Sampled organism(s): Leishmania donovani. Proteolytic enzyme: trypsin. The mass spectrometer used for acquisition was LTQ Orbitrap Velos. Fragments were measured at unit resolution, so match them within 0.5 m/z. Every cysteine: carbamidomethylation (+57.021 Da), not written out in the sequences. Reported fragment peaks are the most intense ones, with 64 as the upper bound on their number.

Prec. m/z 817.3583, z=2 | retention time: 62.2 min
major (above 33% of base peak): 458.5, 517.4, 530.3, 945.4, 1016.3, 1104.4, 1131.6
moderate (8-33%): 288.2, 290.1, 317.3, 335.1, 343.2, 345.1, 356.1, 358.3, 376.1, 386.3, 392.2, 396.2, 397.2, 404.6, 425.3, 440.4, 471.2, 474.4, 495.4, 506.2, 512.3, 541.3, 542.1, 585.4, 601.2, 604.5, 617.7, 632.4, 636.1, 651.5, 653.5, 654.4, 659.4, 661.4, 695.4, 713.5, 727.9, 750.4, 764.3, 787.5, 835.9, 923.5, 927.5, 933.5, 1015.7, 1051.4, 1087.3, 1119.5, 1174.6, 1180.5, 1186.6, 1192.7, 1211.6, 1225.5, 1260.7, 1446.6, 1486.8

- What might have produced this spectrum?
  ELMEDADNDAPQSAK, 0.99

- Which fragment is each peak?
  y3-NH3+ = 288.2; b3-H2O+ = 356.1; y5-H2O+ = 512.3; y5+ = 530.3; y6+ = 601.2; a6+ = 661.4; y9+ = 945.4; y10+ = 1016.3; b10-NH3+ = 1087.3; b10+ = 1104.4; y11+ = 1131.6; y12+ = 1260.7

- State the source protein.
  Ubiquitin-like protein (LDBPK_130620, E9BBD6), residues 721 to 735 (other genes whose proteins hold it: 3).

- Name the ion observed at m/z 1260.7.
  mz=1260.7; ion=y12+; description=the last 12 residues (EDADNDAPQSAK), charge 1+